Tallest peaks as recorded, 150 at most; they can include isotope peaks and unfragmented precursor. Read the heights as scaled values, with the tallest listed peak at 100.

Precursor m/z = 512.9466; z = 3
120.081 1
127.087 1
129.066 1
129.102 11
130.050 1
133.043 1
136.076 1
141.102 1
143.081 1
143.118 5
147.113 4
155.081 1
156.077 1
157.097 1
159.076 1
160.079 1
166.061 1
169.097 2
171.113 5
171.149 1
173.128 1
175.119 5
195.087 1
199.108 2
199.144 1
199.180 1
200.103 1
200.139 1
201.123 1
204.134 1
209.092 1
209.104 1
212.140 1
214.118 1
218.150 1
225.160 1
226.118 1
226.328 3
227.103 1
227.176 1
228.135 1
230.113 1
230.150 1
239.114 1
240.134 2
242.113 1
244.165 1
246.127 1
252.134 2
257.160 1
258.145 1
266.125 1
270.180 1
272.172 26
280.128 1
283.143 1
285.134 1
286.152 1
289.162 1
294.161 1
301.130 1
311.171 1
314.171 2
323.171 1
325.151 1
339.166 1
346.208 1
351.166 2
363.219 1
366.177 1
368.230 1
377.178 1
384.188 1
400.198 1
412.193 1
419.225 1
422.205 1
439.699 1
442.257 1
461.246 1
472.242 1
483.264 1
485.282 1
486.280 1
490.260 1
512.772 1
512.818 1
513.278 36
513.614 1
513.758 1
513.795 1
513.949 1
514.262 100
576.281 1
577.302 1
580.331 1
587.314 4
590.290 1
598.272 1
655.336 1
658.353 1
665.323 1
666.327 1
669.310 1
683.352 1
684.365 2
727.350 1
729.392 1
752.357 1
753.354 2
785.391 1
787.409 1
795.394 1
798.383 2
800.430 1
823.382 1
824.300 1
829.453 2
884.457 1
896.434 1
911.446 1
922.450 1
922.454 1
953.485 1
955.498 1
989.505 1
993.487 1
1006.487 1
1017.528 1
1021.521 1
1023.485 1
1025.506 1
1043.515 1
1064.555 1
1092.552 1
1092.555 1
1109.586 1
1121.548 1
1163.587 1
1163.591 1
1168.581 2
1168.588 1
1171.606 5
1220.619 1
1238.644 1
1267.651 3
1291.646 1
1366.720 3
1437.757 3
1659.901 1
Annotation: y1 = 147.11, y3 = 346.21, y4 = 483.26, y6 = 683.35, y8 = 953.49, y10 = 1168.58, y11 = 1267.65, y12 = 1366.72, y13 = 1437.76, b2 = 171.11, b3 = 270.18, y1-H2O = 129.10, y2-H2O = 257.16, y2-NH3 = 258.15, y6-NH3 = 666.33, y10-NH3++ = 576.28, b11-H2O++ = 587.31, a2 = 143.12
Peptide candidates:
#1 VAVVSQNRAEHAQK (99%)
Mods: none; Calculated monoisotopic mass: 1535.8168 Da; Share of listed intensity explained: 15%; Backbone bonds with an ion: 9 of 13; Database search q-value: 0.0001; Measured neutral mass: 1535.818 Da

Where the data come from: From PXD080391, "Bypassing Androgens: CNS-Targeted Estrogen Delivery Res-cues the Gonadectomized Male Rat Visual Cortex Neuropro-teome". The sample was prepared from Rattus norvegicus. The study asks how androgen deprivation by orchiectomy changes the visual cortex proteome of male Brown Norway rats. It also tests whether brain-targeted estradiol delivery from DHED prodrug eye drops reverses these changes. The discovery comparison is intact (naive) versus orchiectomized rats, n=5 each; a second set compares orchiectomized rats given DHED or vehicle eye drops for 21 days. Sample conditions: strain: Brown Norway; material: visual cortex. Cleaved with trypsin. The instrument was Orbitrap Exploris 480.